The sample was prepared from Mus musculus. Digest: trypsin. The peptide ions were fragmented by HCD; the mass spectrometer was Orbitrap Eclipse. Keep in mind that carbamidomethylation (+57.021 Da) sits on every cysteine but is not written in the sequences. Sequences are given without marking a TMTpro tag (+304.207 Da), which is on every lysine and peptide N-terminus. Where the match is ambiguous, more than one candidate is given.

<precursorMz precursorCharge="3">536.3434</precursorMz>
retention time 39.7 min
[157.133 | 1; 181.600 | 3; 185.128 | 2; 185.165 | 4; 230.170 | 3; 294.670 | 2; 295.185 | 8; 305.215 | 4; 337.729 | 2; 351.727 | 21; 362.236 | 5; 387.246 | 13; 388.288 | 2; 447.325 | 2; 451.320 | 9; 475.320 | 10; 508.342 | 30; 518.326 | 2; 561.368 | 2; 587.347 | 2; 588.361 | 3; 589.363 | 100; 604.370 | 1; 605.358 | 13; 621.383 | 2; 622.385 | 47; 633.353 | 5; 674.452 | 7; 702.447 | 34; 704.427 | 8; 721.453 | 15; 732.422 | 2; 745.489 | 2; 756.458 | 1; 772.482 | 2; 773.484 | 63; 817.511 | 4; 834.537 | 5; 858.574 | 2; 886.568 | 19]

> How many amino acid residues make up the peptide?
10 residues.

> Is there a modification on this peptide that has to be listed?
No, none to report.

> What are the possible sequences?
GINIALVNGK, firm, 99%

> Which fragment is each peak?
mz,ion
157.133,internal-IA-CO
185.128,internal-IA
305.215,whole tag
362.236,b1+
447.325,a2+
451.320,y1+
475.320,b2+
508.342,y2+
561.368,a3+
589.363,b3+
604.370,y3-H2O+
605.358,y3-NH3+
622.385,y3+
674.452,a4+
702.447,b4+
704.427,y4-NH3+
721.453,y4+
745.489,a5+
756.458,b5-NH3+
773.484,b5+
817.511,y5-NH3+
834.537,y5+
858.574,a6+
886.568,b6+